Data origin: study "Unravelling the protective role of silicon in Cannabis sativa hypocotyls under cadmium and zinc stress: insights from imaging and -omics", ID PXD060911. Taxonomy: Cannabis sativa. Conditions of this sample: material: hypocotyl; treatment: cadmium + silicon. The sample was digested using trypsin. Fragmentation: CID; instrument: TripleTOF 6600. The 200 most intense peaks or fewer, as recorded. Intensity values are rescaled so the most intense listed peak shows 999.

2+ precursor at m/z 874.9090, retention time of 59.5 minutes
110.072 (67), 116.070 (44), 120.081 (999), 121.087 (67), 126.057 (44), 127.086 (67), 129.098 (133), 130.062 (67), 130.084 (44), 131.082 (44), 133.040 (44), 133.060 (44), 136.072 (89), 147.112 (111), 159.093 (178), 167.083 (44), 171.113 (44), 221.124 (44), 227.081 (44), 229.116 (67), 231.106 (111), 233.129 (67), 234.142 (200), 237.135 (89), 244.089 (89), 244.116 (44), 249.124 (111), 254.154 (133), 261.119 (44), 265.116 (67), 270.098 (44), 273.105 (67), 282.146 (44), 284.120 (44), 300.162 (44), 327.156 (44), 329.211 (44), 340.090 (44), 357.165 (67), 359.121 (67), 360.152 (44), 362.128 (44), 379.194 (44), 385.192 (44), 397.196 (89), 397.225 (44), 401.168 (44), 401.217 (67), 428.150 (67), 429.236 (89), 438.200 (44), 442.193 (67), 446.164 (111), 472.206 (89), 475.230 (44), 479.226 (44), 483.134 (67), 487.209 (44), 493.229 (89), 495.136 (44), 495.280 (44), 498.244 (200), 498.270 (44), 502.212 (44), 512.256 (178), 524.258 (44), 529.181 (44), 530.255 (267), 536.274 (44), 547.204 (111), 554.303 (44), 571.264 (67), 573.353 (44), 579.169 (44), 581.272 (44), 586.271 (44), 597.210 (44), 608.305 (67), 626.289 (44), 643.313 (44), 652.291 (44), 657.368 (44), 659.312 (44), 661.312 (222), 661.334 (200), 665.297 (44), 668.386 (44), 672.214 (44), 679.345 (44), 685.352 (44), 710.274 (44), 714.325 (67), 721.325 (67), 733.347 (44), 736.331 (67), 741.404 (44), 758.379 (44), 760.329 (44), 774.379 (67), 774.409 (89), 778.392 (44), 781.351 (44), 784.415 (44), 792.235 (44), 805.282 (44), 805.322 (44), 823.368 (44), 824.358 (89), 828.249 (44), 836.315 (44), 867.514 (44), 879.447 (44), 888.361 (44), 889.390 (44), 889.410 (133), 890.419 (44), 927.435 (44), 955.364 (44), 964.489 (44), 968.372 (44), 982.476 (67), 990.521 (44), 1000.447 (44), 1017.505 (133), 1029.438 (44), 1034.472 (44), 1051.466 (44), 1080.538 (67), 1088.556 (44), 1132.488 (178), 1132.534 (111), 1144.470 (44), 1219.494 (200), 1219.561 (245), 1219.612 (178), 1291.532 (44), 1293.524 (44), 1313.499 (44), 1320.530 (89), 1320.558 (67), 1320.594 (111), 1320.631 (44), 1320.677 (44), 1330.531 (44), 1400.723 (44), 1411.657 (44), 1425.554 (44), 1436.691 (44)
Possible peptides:
1. (pyro)-QGLFTSDQDLYTYSK (0.99)
Monoisotopic mass: 1747.7941 Da | Precursor mass error: +5.3 ppm | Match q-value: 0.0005
Fragment annotation: 120.081 Imm-F, 130.084 y(1)-NH3, 147.112 y(1), 234.142 y(2), 254.154 a(3), 265.116 b(3)-NH3, 282.146 b(3), 359.121 int DQD, 379.194 y(3)-H2O, 472.206 int DQDL, 493.229 int DLYT, 512.256 b(5)-H2O, 530.255 b(5), 643.313 y(5)-H2O, 652.291 y(11)-NH3++, 661.312 y(5), 774.409 y(6), 1000.447 y(8)-NH3, 1017.505 y(8), 1132.534 y(9), 1219.561 y(10), 1320.594 y(11)